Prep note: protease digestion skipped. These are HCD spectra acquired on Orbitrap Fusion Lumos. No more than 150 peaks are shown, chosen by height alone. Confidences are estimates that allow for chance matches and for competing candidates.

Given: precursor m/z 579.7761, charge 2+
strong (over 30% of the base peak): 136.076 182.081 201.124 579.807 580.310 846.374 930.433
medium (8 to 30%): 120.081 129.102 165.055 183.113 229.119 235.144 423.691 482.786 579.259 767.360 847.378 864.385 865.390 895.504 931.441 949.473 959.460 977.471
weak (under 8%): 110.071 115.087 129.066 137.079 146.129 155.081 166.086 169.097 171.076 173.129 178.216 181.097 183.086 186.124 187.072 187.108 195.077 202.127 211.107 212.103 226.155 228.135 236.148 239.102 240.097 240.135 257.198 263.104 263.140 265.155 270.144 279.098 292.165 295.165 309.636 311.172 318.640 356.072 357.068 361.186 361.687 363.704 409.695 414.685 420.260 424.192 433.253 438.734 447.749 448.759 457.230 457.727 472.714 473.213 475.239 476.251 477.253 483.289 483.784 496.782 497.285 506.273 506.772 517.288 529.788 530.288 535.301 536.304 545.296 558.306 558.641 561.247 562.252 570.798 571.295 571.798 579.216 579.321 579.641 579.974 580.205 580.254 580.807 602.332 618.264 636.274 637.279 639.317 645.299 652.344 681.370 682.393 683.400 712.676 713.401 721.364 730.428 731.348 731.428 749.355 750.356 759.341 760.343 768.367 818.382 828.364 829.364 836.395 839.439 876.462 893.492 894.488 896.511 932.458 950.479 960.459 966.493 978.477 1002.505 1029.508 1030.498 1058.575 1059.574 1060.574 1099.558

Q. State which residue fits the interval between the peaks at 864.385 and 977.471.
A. The separation is 113.086, consistent with leucine or isoleucine (L/I) at residue mass 113.084.

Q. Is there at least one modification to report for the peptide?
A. No.

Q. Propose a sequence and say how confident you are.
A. EVYDRNSLY
Certainty: very high, 99%

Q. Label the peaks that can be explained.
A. 136.076 (imm. Y); 137.079 (imm. Y isotope); 182.081 (y1); 183.086 (y1 isotope); 201.124 (a2); 202.127 (a2 isotope); 211.107 (b2-H2O); 229.119 (b2); 279.098 (internal YD); 295.165 (y2); 423.691 (b7-H2O^2); 424.192 (b7-H2O^2 isotope); 473.213 (internal DRNS); 645.299 (b5-H2O); 652.344 (y5); 749.355 (y6-H2O); 750.356 (y6-H2O isotope); 759.341 (b6-H2O); 760.343 (b6-H2O isotope); 836.395 (a7); 846.374 (b7-H2O); 847.378 (b7-H2O isotope); 864.385 (b7); 865.390 (b7 isotope); 930.433 (y7); 931.441 (y7 isotope); 949.473 (a8); 950.479 (a8 isotope); 959.460 (b8-H2O); 960.459 (b8-H2O isotope); 977.471 (b8); 978.477 (b8 isotope); 1029.508 (y8)
Further peaks fit a co-eluting peptide: VYKKYPNVF, charge 2, m/z 579.32; its peaks: 166.086 (y1); 263.140 (b2); 265.155 (y2); 476.251 (y4); 639.317 (y5); 682.393 (b5); 893.492 (b7); 895.504 (y7); 1058.575 (y8)